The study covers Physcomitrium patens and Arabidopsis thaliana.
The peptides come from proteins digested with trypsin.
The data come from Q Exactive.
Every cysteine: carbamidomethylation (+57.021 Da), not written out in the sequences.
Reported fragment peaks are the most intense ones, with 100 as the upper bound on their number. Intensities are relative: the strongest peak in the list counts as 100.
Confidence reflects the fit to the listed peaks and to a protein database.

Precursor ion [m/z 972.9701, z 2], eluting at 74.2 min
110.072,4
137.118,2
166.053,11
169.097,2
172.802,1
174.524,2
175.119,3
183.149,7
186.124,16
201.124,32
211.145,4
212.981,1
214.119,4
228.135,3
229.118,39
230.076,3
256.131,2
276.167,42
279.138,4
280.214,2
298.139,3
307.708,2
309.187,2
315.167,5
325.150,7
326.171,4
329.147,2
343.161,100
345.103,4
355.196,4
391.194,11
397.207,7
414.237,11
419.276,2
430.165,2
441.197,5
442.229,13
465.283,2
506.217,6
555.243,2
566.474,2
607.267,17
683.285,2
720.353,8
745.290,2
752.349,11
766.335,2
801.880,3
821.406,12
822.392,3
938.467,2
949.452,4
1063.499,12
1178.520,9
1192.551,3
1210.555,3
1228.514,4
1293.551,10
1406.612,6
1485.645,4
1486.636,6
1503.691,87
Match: DLNVPLDDNQTITDDTR
Reliability: 0.90
Modifications: none
Chemical formula: C79H129N23O34
Calculated mass: 1943.9072 Da
Precursor error: +9.5 ppm
Matched intensity: 84%
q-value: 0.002
Protein: Phosphoglycerate kinase 1, chloroplastic (PGK1, Q9LD57)
Protein positions: 100-116
Species: Arabidopsis thaliana
Neutral mass: 1943.926 Da
Cleavage: one end was not made by the enzyme
Stretches of unproven order: D1-L2, P5-L6
Labelled peaks: y1 (175.119), int. PL-28 (183.149), int. NV-28 (186.124), a2 (201.124), int. PL (211.145), int. NV (214.119), int. LN (228.135), b2 (229.118), int. DN (230.076), y2 (276.167), a3 (315.167), b3-18 (325.150), int. PLD (326.171), b3 (343.161), int. DDN (345.103), y3 (391.194), a4 (414.237), int. PLDD (441.197), b4 (442.229), y4 (506.217), int. PLDDN (555.243), y5 (607.267), y6 (720.353), y13^2 (752.349), y14^2 (801.880), y7 (821.406), y8 (949.452), y9 (1063.499), y10 (1178.520), y11 (1293.551), y13 (1503.691)